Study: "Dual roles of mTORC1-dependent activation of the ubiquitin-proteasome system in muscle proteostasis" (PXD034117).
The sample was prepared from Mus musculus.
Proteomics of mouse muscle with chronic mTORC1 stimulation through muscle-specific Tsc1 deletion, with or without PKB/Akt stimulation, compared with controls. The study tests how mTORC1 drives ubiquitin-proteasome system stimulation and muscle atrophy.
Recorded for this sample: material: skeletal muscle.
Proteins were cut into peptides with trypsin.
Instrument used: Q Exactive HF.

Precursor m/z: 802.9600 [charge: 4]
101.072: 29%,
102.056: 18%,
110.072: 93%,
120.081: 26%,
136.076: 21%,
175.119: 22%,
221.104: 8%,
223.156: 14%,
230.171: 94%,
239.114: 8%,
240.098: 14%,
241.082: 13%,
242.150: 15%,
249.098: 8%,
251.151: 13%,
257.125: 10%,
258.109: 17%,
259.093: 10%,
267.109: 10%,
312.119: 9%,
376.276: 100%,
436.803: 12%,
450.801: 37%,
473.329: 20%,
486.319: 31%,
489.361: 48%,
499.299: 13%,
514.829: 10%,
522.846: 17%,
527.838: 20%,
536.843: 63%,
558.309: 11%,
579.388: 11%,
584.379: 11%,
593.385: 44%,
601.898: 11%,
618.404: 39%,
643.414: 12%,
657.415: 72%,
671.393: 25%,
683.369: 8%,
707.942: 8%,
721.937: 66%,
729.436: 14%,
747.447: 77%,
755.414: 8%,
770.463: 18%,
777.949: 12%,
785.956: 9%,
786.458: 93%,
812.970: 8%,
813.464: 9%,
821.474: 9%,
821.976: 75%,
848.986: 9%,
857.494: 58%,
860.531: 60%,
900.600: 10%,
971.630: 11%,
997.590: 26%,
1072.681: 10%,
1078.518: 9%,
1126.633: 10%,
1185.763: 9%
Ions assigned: 376.276 is y1 +K(tmt); 489.361 is y2 +L; 618.404 is y3 +E; 747.447 is y4 +E; 860.531 is y5 +L; 997.590 is y6 +H; 499.299 is y6^2; 1126.633 is y7 +E; 900.600 is b4; 450.801 is b4^2; 971.630 is b5 +A; 486.319 is b5^2; 1072.681 is b6 +T; 536.843 is b6^2; 1185.763 is b7 +L; 593.385 is b7^2; 657.415 is b8^2 +Q; 721.937 is b9^2 +E; 786.458 is b10^2 +E; 821.976 is b11^2 +A; 857.494 is b12^2 +A; 729.436 is y4-18; 683.369 is y9-17^2; 527.838 is b6-18^2; 584.379 is b7-18^2; 777.949 is b10-17^2; 812.970 is b11-18^2; 813.464 is b11-17^2; 848.986 is b12-17^2; 223.156 is internal-HL-28; 239.114 is internal-EH-28; 240.098 is internal-QE-18; 241.082 is internal-EE-18; 242.150 is internal-LQ; 249.098 is internal-EH-18; 251.151 is internal-HL; 257.125 is internal-QQ; 258.109 is internal-QE; 259.093 is internal-EE; 267.109 is internal-EH; 101.072 is Imm-Q; 102.056 is Imm-E; 110.072 is Imm-H; 230.171 is tag ion
Leading candidate: (tmt)-AK(tmt)LEATLQEEAAIQQEHLEELK(tmt) 0.99
Formula: C133[13C]12H241N32[15N]3O45
Share of listed intensity explained: 84%
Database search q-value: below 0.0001
Species: Mus musculus
Order not fixed by the main ion series: A1-E4, I13-Q15